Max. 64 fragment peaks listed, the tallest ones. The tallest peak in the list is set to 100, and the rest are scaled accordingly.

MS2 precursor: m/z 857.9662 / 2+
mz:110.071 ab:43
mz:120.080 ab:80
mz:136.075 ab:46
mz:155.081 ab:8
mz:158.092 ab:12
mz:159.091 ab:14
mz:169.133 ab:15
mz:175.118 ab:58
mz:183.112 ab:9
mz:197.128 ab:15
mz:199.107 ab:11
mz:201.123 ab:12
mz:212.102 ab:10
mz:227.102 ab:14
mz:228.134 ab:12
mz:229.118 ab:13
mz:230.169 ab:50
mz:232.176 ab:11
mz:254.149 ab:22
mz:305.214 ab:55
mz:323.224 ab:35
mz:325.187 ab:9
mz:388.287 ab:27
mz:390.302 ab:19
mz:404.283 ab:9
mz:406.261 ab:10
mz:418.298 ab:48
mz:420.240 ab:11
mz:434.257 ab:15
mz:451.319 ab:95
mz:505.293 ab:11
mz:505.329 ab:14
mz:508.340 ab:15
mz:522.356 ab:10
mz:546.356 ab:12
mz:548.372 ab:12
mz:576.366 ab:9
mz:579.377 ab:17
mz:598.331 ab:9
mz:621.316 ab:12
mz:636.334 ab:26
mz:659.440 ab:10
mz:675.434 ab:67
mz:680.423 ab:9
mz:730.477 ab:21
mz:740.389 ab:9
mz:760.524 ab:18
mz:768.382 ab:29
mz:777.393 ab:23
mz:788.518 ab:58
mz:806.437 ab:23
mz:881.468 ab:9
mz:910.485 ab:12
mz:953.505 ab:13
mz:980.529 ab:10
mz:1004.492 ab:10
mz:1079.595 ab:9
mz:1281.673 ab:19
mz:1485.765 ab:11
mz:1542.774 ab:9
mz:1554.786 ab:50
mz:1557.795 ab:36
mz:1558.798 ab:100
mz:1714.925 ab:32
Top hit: (+304.21)-EAMVAFFNAAIAR - very strong
PTMs: a TMTpro tag on the N-terminus | Chemical formula: C72[13C]7H124N18[15N]2O20S | Calculated monoisotopic mass: 1713.9197 Da | Bond coverage: 7 of 12 | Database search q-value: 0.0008 | Species: Mus musculus | Neutral mass: 1713.918 Da | Order taken from the database: F7-A12
Peak labels: {"120.080": "F immonium", "158.092": "y1-NH3+", "175.118": "y1+", "305.214": "cleaved tag", "406.261": "a1+", "434.257": "b1+", "505.293": "b2+", "598.331": "y6-NH3+", "636.334": "b3+", "806.437": "b5+", "953.505": "b6+", "980.529": "y9+", "1079.595": "y10+", "1281.673": "y12+", "1714.925": "precursor+"}

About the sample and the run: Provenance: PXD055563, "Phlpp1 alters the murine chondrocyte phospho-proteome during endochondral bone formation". The sample comes from Mus musculus. Sample details: material: chondrocytes; extract: total protein (unenriched); fraction: 12. Protease for the digest: trypsin. These spectra were measured on Orbitrap Fusion Lumos.